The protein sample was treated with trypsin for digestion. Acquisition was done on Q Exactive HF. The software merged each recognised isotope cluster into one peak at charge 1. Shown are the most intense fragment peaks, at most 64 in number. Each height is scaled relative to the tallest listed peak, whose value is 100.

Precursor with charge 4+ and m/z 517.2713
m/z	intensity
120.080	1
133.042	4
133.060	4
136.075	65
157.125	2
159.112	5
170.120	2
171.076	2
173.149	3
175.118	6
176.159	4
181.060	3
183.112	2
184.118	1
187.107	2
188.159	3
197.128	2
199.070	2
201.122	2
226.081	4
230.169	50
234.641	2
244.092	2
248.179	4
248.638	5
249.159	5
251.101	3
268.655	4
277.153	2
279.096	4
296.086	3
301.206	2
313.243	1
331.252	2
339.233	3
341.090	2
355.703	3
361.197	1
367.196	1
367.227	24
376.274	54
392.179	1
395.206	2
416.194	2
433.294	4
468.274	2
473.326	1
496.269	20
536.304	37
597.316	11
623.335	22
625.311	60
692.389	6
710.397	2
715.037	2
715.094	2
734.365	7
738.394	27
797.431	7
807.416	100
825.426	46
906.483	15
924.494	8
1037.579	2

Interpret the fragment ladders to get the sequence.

The precursor ion (m/z 517.2713, charge 4+) has a neutral mass of 2065.056 Da.

y series, read from the C-terminus, beginning at water plus a proton (19.018):
y1 376.274: +357.256 = K(+229.16)
y2 536.304: +160.030 = C(+57.02)
y3 623.335: +87.031 = S
Difference between MH+ and the last y ion: 1442.73 = a gap (residues unknown)

We read the b series from the N-terminus, starting from a proton (1.007):
b1 367.227: +366.220 = H with the terminal +229.16
b2 496.269: +129.042 = E
b3 625.311: +129.042 = E
b4 738.394: +113.083 = L/I
b5 825.426: +87.032 = S
b6 924.494: +99.068 = V
b7 1037.579: +113.085 = L/I

b 1037.579 plus y 623.335 differs from the neutral mass plus two protons by 406.16 = a gap (residues unknown)

Reading, N- to C-terminus: (tmt)-HEELSVL[406.16]SC(cam)K(tmt) (unresolved stretches are given as masses). L stands for leucine or isoleucine, which have the same mass.

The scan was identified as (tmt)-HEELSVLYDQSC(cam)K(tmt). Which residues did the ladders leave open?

The gap of 406.16 is YDQ, calculated 406.149.
Peptide mass: 2065.056 Da (calculated).

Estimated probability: 0.99
Peak assignments: 376.274 y1; 536.304 y2; 268.655 y2++; 623.335 y3; 367.227 b1; 184.118 b1++; 496.269 b2; 248.638 b2++; 625.311 b3; 738.394 b4; 825.426 b5; 924.494 b6; 1037.579 b7; 734.365 y4-NH3; 367.196 y4-H2O++; 807.416 b5-H2O; 906.483 b6-H2O; 339.233 a1; 468.274 a2; 597.316 a3; 710.397 a4; 797.431 a5; 159.112 SV-CO internal; 183.112 LS-H2O internal; 187.107 SV internal; 201.122 LS internal; 244.092 DQ internal; 249.159 LY-CO internal; 251.101 YD-CO internal; 277.153 LY internal; 279.096 YD internal; 392.179 LYD internal; 133.042 imm(C(cam)); 136.075 imm(Y); 230.169 cleaved tag